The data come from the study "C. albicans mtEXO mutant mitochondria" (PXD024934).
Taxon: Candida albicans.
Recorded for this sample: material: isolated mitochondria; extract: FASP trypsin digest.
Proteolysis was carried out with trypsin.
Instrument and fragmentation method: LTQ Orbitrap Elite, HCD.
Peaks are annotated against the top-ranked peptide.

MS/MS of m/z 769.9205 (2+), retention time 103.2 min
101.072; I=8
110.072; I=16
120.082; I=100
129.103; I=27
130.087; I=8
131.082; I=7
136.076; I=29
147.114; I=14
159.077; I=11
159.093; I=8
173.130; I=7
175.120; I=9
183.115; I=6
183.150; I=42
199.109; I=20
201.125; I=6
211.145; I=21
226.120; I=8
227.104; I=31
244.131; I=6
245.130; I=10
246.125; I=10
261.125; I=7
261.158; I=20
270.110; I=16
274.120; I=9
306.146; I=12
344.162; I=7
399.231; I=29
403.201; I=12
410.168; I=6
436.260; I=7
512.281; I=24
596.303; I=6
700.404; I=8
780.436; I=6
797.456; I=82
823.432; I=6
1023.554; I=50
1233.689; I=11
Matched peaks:
y1+ 147.114
y2+ 261.158
y6+ 700.404
y7+ 797.456
y7++ 399.231
y9+ 1023.554
y9++ 512.281
y11+ 1233.689
b2+ 159.077
b3+ 306.146
b4+ 403.201
y1-H2O+ 129.103
y1-NH3+ 130.087
y2-NH3+ 244.131
y7-NH3+ 780.436
a2+ 131.082
int. PL-CO 183.150
int. PE-CO 199.109
int. PL 211.145
int. PQ 226.120
int. PE 227.104
int. FP 245.130
int. PPQL 436.260
immonium Q 101.072
immonium F 120.082
Assignment: SAFPLPEPPQLTNK
Confidence: 99%
Modified residues: none; Chemical formula: C71H111N17O21; Calculated mass: 1537.8140 Da; Mass error: +8.1 ppm; Share of listed intensity explained: 80%; Backbone bonds with an ion: 8 of 13; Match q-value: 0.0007; Source protein: Electron transfer flavoprotein-ubiquinone oxidoreductase (CAALFM_C501960CA, A0A1D8PNB3); Protein positions: 155-168; Precursor neutral mass: 1537.826 Da; Cleavage: one end was not made by the enzyme; Order taken from the database: S1-A2, P6-E7, P9-T12